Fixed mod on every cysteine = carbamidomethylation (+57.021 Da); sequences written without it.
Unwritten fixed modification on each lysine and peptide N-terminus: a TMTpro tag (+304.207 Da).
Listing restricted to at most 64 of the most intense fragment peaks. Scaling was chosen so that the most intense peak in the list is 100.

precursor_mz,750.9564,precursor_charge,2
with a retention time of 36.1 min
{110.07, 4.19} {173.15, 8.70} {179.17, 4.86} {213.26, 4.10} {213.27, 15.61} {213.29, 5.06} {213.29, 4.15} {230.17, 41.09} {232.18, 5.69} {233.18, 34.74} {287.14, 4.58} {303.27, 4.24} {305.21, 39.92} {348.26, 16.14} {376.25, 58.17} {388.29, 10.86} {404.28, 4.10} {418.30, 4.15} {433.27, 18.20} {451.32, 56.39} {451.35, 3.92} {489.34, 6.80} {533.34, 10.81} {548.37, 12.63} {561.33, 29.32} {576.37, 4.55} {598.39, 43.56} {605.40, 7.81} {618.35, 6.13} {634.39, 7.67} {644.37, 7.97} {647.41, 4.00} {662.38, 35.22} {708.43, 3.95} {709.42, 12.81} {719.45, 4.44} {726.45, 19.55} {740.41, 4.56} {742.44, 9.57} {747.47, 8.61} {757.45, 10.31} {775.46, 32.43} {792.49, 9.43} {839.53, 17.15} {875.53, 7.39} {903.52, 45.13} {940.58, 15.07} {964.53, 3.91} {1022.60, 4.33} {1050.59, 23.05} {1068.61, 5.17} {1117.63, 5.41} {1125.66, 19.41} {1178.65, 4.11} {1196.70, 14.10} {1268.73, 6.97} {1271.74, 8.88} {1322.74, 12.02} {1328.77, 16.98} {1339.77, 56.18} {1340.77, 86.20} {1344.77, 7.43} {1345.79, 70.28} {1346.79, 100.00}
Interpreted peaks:
GQT internal 287.14
tag ion 305.21
a1 348.26
b1 376.25
b2 433.27
y1 451.32
a3 533.34
b3 561.33
y2 598.39
a4 634.39
b4-H2O 644.37
b4 662.38
y3-H2O 708.43
y3-NH3 709.42
y3 726.45
precursor-NH3^2+ 742.44
a5 747.47
b5-H2O 757.45
b5 775.46
y4 839.53
a6 875.53
b6 903.52
y5 940.58
a7 1022.60
b7 1050.59
y7 1125.66
Ranking: {"AGQTLQFK": 0.99}
Modified residues: only the fixed ones
Calculated mass: 1499.8957 Da
Source protein: NHL repeat-containing protein 2 (NHLRC2, Q8NBF2)
Species: Homo sapiens
Precursor neutral mass: 1499.898 Da
Order taken from the database: none

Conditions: Taxonomy: Homo sapiens. Digest: trypsin. Setup: Q Exactive HF, HCD.